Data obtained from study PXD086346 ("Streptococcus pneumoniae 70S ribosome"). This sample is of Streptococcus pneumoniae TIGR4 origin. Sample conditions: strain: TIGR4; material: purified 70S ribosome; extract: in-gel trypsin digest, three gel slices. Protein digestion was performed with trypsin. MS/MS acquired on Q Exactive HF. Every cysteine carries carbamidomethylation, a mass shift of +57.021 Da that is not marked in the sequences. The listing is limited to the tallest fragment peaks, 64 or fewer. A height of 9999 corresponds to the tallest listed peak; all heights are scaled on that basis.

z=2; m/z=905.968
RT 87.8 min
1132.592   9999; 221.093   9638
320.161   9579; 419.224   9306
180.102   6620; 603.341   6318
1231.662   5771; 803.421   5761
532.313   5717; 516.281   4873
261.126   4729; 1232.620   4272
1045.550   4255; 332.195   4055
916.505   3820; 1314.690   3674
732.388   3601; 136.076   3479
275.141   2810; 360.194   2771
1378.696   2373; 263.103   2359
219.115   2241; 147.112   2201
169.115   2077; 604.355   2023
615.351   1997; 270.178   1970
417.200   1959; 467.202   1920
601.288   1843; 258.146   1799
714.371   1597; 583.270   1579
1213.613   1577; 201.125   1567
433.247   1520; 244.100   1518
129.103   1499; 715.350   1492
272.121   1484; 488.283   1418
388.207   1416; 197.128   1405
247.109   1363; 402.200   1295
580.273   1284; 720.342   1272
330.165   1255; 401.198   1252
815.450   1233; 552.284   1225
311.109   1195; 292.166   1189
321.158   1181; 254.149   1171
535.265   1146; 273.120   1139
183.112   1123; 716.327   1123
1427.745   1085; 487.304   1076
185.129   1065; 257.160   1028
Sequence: YGVLM[Oxidation]VSELAEALSGQK (near certain, 99%)
Modified residues: oxidation on M5; Formula: C79H131N19O27S; Calculated mass: 1809.9183 Da; Explained intensity: 70%; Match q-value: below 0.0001; Protein: Glutamyl-aminopeptidase (pepA, A0A0H2URN4); Position in protein: 184-200; Precursor neutral mass: 1809.921 Da; Order not shown by the fragments: Y1-G2, G15-Q16
Ions assigned:
1132.592   9999 [y11]; 221.093   9638 [b2]
320.161   9579 [b3]; 419.224   9306 [y4]
180.102   6620 [?]; 603.341   6318 [y6]
1231.662   5771 [y12]; 803.421   5761 [y8]
532.313   5717 [y5]; 516.281   4873 [b5-CH4SO]
261.126   4729 [int(LM[Oxidation])]; 1232.620   4272 [?]
1045.550   4255 [y10]; 332.195   4055 [y3]
916.505   3820 [y9]; 1314.690   3674 [y13-CH4SO]
732.388   3601 [y7]; 136.076   3479 [Imm-Y]
275.141   2810 [?]; 360.194   2771 [int(VLM[Oxidation])]
1378.696   2373 [y13]; 263.103   2359 [?]
219.115   2241 [?]; 147.112   2201 [y1]
169.115   2077 [?]; 604.355   2023 [?]
615.351   1997 [b6-CH4SO]; 270.178   1970 [?]
417.200   1959 [?]; 467.202   1920 [?]
601.288   1843 [?]; 258.146   1799 [y2-NH3]
714.371   1597 [y7-H2O]; 583.270   1579 [?]
1213.613   1577 [?]; 201.125   1567 [int(LS)]
433.247   1520 [b4]; 244.100   1518 [?]
129.103   1499 [y1-H2O]; 715.350   1492 [y7-NH3]
272.121   1484 [?]; 488.283   1418 [?]
388.207   1416 [?]; 197.128   1405 [?]
247.109   1363 [?]; 402.200   1295 [y4-NH3]
580.273   1284 [b5]; 720.342   1272 [?]
330.165   1255 [int(SEL)]; 401.198   1252 [?]
815.450   1233 [?]; 552.284   1225 [a5]
311.109   1195 [?]; 292.166   1189 [a3]
321.158   1181 [?]; 254.149   1171 [?]
535.265   1146 [?]; 273.120   1139 [int(SGQ)]
183.112   1123 [int(LS-H2O)]; 716.327   1123 [?]
1427.745   1085 [?]; 487.304   1076 [?]
185.129   1065 [int(LA)]; 257.160   1028 [y2-H2O]